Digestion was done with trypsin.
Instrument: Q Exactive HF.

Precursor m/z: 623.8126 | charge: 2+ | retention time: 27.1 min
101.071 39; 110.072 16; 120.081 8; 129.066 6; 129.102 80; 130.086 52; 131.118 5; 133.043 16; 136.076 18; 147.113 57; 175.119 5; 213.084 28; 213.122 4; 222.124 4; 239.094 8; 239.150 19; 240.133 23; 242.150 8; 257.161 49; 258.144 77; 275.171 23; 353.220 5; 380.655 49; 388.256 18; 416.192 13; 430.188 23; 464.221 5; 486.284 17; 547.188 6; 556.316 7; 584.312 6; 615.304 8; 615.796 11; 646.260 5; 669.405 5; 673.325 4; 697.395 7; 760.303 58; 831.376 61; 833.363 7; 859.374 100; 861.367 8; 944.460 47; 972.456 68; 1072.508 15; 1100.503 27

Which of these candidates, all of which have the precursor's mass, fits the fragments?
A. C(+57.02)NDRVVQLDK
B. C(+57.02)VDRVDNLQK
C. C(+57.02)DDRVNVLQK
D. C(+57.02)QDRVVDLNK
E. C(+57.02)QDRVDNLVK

C(+57.02)DDRVNVLQK, choice C. b and y ions matched: 2 for A, 7 for B, 12 for C, 2 for D and 2 for E.

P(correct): 0.99
Fragment assignments: 101.071 (immonium Q), 129.102 (y1-H2O), 130.086 (y1-NH3), 133.043 (a1), 147.113 (y1), 242.150 (int. LQ), 257.161 (y2-H2O), 258.144 (y2-NH3), 275.171 (y2), 380.655 (b6++), 388.256 (y3), 430.188 (b7++), 486.284 (y8++), 547.188 (b4), 615.304 (prec-NH3++), 646.260 (b5), 760.303 (b6), 831.376 (a7), 859.374 (b7), 944.460 (a8), 972.456 (b8), 1100.503 (b9)